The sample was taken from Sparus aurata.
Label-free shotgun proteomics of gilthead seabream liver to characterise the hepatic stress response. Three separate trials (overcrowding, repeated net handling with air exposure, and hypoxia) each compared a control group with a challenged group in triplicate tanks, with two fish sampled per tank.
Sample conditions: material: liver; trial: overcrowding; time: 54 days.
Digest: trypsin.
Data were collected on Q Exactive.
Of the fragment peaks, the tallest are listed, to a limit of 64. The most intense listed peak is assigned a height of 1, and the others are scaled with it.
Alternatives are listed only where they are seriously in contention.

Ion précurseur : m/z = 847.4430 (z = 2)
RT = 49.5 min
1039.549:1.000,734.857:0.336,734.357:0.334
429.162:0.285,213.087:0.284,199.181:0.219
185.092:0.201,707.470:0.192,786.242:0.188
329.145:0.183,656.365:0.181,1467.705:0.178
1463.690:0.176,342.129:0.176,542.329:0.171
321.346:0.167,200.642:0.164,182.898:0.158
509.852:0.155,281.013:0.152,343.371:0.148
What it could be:
1. LIPDESPASQNPAQVK - very likely, 90%
Molecular formula: C73H120N20O26
Monoisotopic mass: 1692.8683 Da
Error: +1.9 ppm
Matched intensity: 67%
Backbone bonds with an ion: 4 of 15
From protein: 2-oxoglutarate dehydrogenase complex component E1 (OGDHL, A0A671Y055)
Location: 881-896
Precursor neutral mass: 1692.871 Da
Peak labels: 1039.549 [y10], 734.857 [y14++ M+1], 734.357 [y14++], 429.162 [internal PDES], 213.087 [internal PD], 199.181 [a2], 185.092 [internal SP], 656.365 [y6], 1467.705 [y14], 342.129 [internal PDE], 542.329 [y5]